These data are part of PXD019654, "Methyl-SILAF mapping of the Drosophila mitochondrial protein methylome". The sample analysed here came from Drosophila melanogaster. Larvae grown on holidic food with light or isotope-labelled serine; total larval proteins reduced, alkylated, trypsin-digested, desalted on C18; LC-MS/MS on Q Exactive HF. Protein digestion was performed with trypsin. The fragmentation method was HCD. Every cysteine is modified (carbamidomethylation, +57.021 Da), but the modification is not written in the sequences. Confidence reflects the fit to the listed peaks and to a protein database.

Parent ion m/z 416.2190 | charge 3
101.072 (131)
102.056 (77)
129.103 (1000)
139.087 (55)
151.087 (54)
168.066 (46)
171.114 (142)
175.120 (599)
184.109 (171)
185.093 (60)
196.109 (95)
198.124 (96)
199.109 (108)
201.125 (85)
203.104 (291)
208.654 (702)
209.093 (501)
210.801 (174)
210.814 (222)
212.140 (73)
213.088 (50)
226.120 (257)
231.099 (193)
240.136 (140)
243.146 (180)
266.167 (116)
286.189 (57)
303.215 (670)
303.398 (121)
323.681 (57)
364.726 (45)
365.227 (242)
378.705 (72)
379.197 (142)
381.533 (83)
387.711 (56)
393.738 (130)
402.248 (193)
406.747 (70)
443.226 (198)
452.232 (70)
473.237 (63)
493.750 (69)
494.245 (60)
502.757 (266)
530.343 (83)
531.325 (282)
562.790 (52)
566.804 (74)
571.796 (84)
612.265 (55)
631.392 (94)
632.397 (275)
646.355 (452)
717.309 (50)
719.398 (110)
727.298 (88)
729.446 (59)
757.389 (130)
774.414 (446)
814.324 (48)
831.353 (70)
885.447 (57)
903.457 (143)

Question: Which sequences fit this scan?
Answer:
1. NKTEQDDIKR - 0.99

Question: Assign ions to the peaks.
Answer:
208.654,y3++
303.215,y2
175.120,y1
646.355,y5
774.414,y6
203.104,TE-CO internal
531.325,y4
502.757,y8++
226.120,b2-NH3
443.226,y7-H2O++
231.099,TE internal
243.146,b2
903.457,y7
379.197,y6-NH3++
101.072,Q immonium
757.389,y6-NH3
266.167,y4++
102.056,E immonium
566.804,y9++
378.705,y6-H2O++
452.232,y7++
831.353,b7
493.750,y8-H2O++
473.237,b4
494.245,y8-NH3++
323.681,y5++
286.189,y2-NH3
885.447,y7-H2O
387.711,y6++
213.088,TE-H2O internal
814.324,b7-NH3

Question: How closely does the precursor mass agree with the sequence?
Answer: Theory gives m/z 416.2177; the error is then +3.1 ppm.